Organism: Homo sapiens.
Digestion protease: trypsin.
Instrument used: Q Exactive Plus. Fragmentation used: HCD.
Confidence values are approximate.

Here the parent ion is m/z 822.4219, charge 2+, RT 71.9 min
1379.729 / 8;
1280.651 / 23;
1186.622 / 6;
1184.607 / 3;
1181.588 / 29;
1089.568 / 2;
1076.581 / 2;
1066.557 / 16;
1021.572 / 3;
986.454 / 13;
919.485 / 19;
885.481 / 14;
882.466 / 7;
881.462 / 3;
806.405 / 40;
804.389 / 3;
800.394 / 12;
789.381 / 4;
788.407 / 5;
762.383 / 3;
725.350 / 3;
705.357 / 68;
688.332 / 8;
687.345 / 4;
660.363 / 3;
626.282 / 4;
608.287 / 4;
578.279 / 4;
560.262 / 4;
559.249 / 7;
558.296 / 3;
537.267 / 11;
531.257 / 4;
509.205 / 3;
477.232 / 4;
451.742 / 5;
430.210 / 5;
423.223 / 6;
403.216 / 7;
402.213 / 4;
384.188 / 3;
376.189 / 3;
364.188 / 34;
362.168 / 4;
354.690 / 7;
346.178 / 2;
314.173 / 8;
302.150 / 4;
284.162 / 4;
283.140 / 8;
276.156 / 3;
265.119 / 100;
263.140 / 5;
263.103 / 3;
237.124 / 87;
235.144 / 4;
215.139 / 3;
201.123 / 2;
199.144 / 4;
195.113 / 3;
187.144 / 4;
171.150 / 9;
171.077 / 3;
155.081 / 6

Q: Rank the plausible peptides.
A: TYVVDFITPANFEK
Conf.: confident
Could also be: n/a

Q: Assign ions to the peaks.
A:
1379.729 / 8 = y12;
1280.651 / 23 = y11;
1186.622 / 6 = unassigned;
1184.607 / 3 = unassigned;
1181.588 / 29 = y10;
1089.568 / 2 = b10-H2O;
1076.581 / 2 = unassigned;
1066.557 / 16 = y9;
1021.572 / 3 = unassigned;
986.454 / 13 = unassigned;
919.485 / 19 = y8;
885.481 / 14 = unassigned;
882.466 / 7 = unassigned;
881.462 / 3 = unassigned;
806.405 / 40 = y7;
804.389 / 3 = unassigned;
800.394 / 12 = unassigned;
789.381 / 4 = y7-NH3;
788.407 / 5 = unassigned;
762.383 / 3 = unassigned;
725.350 / 3 = b6;
705.357 / 68 = y6;
688.332 / 8 = y6-NH3;
687.345 / 4 = y6-H2O;
660.363 / 3 = unassigned;
626.282 / 4 = unassigned;
608.287 / 4 = unassigned;
578.279 / 4 = b5;
560.262 / 4 = unassigned;
559.249 / 7 = int PANFE;
558.296 / 3 = unassigned;
537.267 / 11 = y4;
531.257 / 4 = unassigned;
509.205 / 3 = unassigned;
477.232 / 4 = int YVVD;
451.742 / 5 = unassigned;
430.210 / 5 = int PANF;
423.223 / 6 = y3;
403.216 / 7 = unassigned;
402.213 / 4 = unassigned;
384.188 / 3 = int TPAN;
376.189 / 3 = int DFI;
364.188 / 34 = b3;
362.168 / 4 = unassigned;
354.690 / 7 = unassigned;
346.178 / 2 = b3-H2O;
314.173 / 8 = int VVD;
302.150 / 4 = unassigned;
284.162 / 4 = unassigned;
283.140 / 8 = int PAN;
276.156 / 3 = y2;
265.119 / 100 = b2;
263.140 / 5 = int YV;
263.103 / 3 = int DF;
237.124 / 87 = a2;
235.144 / 4 = int YV-CO;
215.139 / 3 = int IT;
201.123 / 2 = unassigned;
199.144 / 4 = int VV;
195.113 / 3 = unassigned;
187.144 / 4 = int IT-CO;
171.150 / 9 = int VV-CO;
171.077 / 3 = unassigned;
155.081 / 6 = unassigned

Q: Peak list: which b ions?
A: b2, b3, b5 and b6.

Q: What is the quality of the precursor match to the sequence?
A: By calculation the m/z is 822.4194, which means an error of +3.0 ppm.